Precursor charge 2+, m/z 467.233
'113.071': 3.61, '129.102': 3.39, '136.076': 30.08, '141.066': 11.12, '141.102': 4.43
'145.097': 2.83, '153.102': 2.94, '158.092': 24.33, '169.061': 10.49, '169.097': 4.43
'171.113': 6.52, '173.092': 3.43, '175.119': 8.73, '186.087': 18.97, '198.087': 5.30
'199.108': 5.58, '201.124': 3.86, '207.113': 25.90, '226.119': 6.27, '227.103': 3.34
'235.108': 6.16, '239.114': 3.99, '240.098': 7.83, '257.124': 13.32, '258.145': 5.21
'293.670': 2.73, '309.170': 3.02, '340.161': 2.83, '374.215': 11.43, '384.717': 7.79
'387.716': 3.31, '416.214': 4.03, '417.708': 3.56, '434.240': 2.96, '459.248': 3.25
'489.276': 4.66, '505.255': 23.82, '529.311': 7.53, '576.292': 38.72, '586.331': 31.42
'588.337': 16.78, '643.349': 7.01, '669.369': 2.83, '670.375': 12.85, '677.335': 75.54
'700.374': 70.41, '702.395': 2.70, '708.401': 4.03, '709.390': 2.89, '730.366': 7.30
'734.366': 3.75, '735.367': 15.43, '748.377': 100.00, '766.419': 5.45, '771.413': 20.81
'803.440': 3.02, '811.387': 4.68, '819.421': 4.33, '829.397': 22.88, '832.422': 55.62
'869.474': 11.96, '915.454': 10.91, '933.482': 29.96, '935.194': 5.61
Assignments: [(175.12, "y1+ +R"), (374.22, "y3+ +AQ"), (505.26, "y4+ +M"), (576.29, "y5+ +A"), (677.34, "y6+ +T"), (748.38, "y7+ +A"), (819.42, "y8+ +A"), (186.09, "b2+ +NA"), (257.12, "b3+ +A"), (730.37, "y7-H2O+"), (169.06, "b2-NH3+"), (239.11, "b3-H2O+"), (240.10, "b3-NH3+"), (340.16, "b4-H2O+"), (158.09, "a2+"), (145.10, "internal-AT-CO"), (173.09, "internal-AT")]
Suggested sequence: NAATAMAQR 0.99
Mods: none
Molecular formula: C36H64N14O13S
Theoretical neutral mass: 932.4498 Da
Intensity explained: 41%
Backbone bonds with an ion: 7 of 8
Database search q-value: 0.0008
From protein: Nuclear receptor corepressor 2 (NCOR2, Q9Y618)
Location: 1698-1706
Taxon: Homo sapiens
Stretches of unproven order: A7-Q8
Likely also present: YAGGPSGVAR, charge 2, m/z 467.74; its peaks: b2+ 235.11, y5+ 489.28, y6+ 586.33, y7+ 643.35, y8+ 700.37, y9+ 771.41

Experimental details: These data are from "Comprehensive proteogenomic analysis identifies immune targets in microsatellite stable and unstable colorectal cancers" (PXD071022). The material is from Homo sapiens. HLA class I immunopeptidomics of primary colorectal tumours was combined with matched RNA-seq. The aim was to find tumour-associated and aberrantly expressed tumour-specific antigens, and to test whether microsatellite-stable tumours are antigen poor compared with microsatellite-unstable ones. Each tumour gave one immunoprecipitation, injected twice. Conditions of this sample: material: primary tumor tissue (colon); clinical group: colorectal adenocarcinoma; extract: HLA class I peptides (W6/32 immunoprecipitation). The samples were not digested with a protease. MS/MS acquired on Orbitrap Ascend.